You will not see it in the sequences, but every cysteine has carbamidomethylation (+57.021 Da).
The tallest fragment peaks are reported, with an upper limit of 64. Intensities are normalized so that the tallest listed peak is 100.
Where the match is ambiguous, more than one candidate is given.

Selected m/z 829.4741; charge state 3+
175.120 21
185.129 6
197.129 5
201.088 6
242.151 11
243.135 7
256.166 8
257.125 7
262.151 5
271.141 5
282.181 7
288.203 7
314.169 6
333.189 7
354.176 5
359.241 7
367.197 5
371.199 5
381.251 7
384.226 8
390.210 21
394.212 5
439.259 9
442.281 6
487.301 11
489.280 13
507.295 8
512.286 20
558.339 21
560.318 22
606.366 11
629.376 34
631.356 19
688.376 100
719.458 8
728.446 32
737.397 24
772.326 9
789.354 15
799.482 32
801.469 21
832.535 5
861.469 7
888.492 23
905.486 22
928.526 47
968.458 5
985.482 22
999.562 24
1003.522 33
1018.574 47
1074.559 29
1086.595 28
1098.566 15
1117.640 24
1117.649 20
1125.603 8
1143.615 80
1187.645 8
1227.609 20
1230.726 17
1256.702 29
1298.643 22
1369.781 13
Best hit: AALQQPGAPALVLLGSAEAVAAQALR
Est. probability: 99%
Elemental formula: C110H188N32O33
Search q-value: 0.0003
Protein match: Glutamate racemase (murI1, A0ABY3ZBW7)
Protein positions: 184-209
Taxon: Streptomyces rimosus
Precursor neutral mass: 2485.400 Da
Order not shown by the fragments: A1-L3, P6-A8, P9-A10
Peak annotations:
- 175.12: y1
- 185.13: internal AL
- 201.09: internal AE
- 242.15: internal LQ
- 256.17: b3
- 257.13: internal QQ
- 271.14: internal AAQ
- 282.18: internal PAL
- 288.20: y2
- 354.18: internal QQP
- 359.24: y3
- 367.20: b4-NH3
- 381.25: internal PALV
- 384.23: b4
- 394.21: internal PGAPA
- 487.30: y4
- 507.30: internal PGAPAL
- 512.29: b5
- 558.34: y5
- 629.38: y6
- 728.45: y7
- 737.40: b8
- 799.48: y8
- 905.49: b10
- 928.53: y9
- 999.56: y10
- 1018.57: b11
- 1086.60: y11
- 1117.64: b12
- 1125.60: y12-H2O
- 1143.62: y12
- 1230.73: b13
- 1256.70: y13
- 1369.78: y14

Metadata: Source species: Streptomyces rimosus subsp. rimosus. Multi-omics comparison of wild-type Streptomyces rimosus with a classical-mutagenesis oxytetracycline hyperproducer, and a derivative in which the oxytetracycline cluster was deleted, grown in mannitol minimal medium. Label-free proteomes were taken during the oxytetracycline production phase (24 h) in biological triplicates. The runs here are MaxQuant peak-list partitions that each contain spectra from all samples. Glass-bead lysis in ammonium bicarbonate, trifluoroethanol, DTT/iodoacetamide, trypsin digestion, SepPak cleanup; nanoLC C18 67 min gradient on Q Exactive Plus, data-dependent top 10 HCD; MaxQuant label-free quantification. The sample: material: cells. The digesting enzyme was trypsin. The software merged each recognised isotope cluster into one peak at charge 1.